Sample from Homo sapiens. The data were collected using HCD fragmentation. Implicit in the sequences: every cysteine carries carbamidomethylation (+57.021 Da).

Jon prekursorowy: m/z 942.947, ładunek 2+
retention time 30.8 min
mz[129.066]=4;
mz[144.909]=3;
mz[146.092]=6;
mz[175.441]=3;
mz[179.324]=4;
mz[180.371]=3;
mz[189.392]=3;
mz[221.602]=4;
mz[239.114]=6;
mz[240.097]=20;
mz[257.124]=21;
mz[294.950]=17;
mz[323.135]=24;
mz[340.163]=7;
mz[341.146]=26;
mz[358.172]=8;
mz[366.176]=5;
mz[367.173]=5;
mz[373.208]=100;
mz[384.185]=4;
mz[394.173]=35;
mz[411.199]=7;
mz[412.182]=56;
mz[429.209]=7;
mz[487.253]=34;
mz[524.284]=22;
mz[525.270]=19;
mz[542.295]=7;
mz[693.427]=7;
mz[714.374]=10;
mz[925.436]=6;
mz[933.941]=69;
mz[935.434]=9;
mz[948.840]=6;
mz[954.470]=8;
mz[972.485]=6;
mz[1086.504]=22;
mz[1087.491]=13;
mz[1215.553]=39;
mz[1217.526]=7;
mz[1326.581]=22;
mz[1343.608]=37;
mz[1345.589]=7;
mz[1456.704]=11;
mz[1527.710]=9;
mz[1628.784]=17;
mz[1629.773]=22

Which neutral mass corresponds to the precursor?
Result 1883.879 Da; calc: (m/z − 1.00728) × 2.

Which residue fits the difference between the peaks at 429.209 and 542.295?
The gap is 113.086, which matches leucine or isoleucine (L/I), residue mass 113.084.

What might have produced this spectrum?
QQTALQEDQENINPEK, 0.99

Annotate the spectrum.
373.21 (y3); 487.25 (y4); 714.37 (y6); 1086.50 (y9); 1215.55 (y10); 1343.61 (y11); 1456.70 (y12); 1527.71 (y13); 1628.78 (y14); 257.12 (b2); 358.17 (b3); 429.21 (b4); 542.30 (b5); 1326.58 (y11-NH3); 239.11 (b2-H2O); 240.10 (b2-NH3); 340.16 (b3-H2O); 341.15 (b3-NH3); 411.20 (b4-H2O); 412.18 (b4-NH3); 524.28 (b5-H2O); 525.27 (b5-NH3); 933.94 (parent-H2O++)

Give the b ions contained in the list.
b2, b3, b4 and b5.

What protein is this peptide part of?
Cyclin-A2 (CCNA2, P20248), residues 22 to 37.

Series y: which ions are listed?
y3, y4, y6, y9, y10, y11, y12, y13 and y14.

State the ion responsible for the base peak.
The ion y3 accounts for m/z 373.208: the last 3 residues (PEK), charge 1+.